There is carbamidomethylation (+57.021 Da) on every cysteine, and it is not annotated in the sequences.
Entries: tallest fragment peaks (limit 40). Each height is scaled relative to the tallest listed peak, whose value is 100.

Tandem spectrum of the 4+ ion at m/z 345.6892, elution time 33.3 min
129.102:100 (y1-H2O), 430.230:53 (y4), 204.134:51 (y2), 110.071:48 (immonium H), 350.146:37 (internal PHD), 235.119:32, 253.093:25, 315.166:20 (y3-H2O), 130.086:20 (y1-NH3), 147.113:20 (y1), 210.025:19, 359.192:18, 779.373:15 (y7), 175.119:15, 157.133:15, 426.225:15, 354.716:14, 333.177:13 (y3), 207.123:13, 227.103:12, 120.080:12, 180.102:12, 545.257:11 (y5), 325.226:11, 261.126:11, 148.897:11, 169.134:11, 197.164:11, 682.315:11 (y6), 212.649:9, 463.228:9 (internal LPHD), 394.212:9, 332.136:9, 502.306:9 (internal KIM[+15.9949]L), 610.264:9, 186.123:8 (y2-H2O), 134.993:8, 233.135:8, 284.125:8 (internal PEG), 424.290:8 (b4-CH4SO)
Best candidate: VKIM[+15.9949]LPHDPEGK 99%
Modified residues: oxidation on M4 | Chemical formula: C61H102N16O18S | Theoretical neutral mass: 1378.7279 Da | Matched intensity: 59% | Cleavages seen: 7 of 11 | Source protein: 40S ribosomal protein S3 (RPS3, S8EZS1) | Protein positions: 208-219 | Species: Toxoplasma gondii | Residues whose order the peaks leave open: V1-L5

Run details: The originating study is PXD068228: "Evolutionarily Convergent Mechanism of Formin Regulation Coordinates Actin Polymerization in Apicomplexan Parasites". The specimen is from Toxoplasma gondii ME49. The sample: strain: ME49; extract: in-gel tryptic digest. Digestion enzyme: trypsin. Which instrument? Orbitrap Eclipse.